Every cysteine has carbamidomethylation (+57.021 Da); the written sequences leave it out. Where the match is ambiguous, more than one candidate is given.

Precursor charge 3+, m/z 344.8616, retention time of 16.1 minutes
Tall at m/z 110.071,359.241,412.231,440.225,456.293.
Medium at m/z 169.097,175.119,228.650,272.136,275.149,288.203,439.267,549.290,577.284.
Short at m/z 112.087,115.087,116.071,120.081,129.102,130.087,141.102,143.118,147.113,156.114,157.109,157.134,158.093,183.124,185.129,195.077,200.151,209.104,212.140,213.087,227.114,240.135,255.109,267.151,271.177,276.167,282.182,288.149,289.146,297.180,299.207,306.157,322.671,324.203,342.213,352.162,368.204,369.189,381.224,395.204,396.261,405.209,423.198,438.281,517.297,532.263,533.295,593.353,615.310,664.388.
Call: RDPAHPALR, confident
Formula: C44H73N17O12
Calculated mass: 1031.5625 Da
Precursor error: +0.5 ppm
Bond coverage: 7 of 8
Source protein: Single Ig IL-1-related receptor (SIGIRR, Q6IA17)
Residues: 266-274
Protein's organism: Homo sapiens
Fragment assignments: y(1) +R at 175.119 | y(2) +L at 288.203 | y(3) +A at 359.241 | y(4) +P at 456.293 | y(4)++ at 228.650 | y(5) +H at 593.353 | y(5)++ at 297.180 | y(6) +A at 664.388 | y(7)++ +P at 381.224 | b(2) +RD at 272.136 | b(3) +P at 369.189 | b(4) +A at 440.225 | b(5) +H at 577.284 | b(5)++ at 289.146 | y(1)-H2O at 157.109 | y(1)-NH3 at 158.093 | y(2)-NH3 at 271.177 | y(3)-NH3 at 342.213 | y(4)-H2O at 438.281 | y(4)-NH3 at 439.267 | b(2)-NH3 at 255.109 | b(3)-NH3 at 352.162 | b(4)-NH3 at 423.198 | a(4) at 412.231 | a(5) at 549.290 | int(PA-CO) at 141.102 | int(AL-CO) at 157.134 | int(PA) at 169.097 | int(AL) at 185.129 | int(AH) at 209.104 | int(DP) at 213.087 | int(PAL) at 282.182 | int(PAH) at 306.157 | H immonium at 110.071 | R-NH3 immonium at 112.087

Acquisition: Species sampled: Homo sapiens. Sample details: clinical group: histologically normal; time: adult; material: natural killer cells; extract: SDS-PAGE gel protein fractionation; method: gel fractionation, LTQ Orbitrap Elite; fraction: 11. The peptides come from proteins digested with trypsin. Precursors were fragmented using HCD.